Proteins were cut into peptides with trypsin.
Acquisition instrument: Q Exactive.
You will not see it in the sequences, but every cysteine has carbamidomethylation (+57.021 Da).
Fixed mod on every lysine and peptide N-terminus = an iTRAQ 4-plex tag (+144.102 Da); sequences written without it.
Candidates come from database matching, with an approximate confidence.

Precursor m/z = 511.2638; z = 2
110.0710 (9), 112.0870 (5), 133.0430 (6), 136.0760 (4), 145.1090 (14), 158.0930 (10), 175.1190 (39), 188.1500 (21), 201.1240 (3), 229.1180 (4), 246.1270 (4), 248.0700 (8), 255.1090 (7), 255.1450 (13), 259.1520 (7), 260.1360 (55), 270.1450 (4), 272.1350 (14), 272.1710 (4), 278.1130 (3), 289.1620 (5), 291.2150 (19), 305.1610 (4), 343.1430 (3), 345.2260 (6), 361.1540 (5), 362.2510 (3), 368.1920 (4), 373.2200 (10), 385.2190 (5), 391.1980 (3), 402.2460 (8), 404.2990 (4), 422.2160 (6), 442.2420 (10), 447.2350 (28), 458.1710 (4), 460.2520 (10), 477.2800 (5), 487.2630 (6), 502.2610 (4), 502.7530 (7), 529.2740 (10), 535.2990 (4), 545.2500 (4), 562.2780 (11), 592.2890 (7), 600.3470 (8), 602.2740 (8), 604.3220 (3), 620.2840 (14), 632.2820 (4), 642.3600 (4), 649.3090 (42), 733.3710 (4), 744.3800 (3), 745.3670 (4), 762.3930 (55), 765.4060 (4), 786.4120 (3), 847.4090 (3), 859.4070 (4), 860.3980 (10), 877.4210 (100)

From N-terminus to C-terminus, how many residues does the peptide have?
Length: 7 residues.

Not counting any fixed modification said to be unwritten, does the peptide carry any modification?
Modifications to report: none.

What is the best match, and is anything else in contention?
DISCLNR 99%

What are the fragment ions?
112.09 is imm(R-NH3) | 133.04 is imm(C(cam)) | 145.11 is cleaved tag | 158.09 is y(1)-NH3 | 175.12 is y(1) | 201.12 is int. IS | 248.07 is int. SC | 260.14 is b(1) | 272.14 is y(2)-NH3 | 289.16 is y(2) | 343.14 is int. ISC-H2O | 345.23 is a(2) | 361.15 is int. ISC | 373.22 is b(2) | 385.22 is y(3)-NH3 | 402.25 is y(3) | 442.24 is b(3)-H2O | 460.25 is b(3) | 502.26 is precursor-H2O(2+) | 502.75 is precursor-NH3(2+) | 545.25 is y(4)-NH3 | 562.28 is y(4) | 592.29 is a(4) | 602.27 is b(4)-H2O | 620.28 is b(4) | 632.28 is y(5)-NH3 | 649.31 is y(5) | 733.37 is b(5) | 744.38 is y(6)-H2O | 745.37 is y(6)-NH3 | 762.39 is y(6) | 847.41 is b(6)

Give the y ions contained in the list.
y1, y2, y3, y4, y5 and y6.

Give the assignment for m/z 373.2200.
The ion b(2) accounts for m/z 373.2200: the first 2 residues (DI), charge 1+.